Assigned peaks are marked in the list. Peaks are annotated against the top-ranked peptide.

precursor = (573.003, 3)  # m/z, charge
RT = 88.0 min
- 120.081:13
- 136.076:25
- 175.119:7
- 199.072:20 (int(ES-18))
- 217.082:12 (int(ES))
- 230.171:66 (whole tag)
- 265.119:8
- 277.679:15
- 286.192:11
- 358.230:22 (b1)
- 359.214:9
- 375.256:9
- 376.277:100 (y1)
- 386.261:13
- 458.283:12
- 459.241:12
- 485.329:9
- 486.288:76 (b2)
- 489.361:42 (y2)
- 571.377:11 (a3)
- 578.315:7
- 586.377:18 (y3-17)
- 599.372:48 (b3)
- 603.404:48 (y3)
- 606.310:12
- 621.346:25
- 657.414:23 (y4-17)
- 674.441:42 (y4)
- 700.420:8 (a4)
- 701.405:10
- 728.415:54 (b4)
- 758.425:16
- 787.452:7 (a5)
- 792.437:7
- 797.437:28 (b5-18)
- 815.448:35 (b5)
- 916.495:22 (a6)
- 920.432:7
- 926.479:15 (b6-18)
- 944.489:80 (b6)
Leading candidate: [TMT6plex]-QQIESEVANLK[TMT6plex] (prob. 0.99)
Modifications: a TMT 6/10/11-plex tag on the N-terminus and a TMT 6/10/11-plex tag on K11
Calculated mass: 1715.9823 Da
Share of listed intensity explained: 77%
Source protein: COP9 signalosome complex subunit 7a (Cops7a, Q9CZ04)
Residues: 207-217
Taxon: Mus musculus
Observed mass: 1715.987 Da

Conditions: The sample originates from Mus musculus. Protease: trypsin. Data were collected on Orbitrap Fusion Lumos.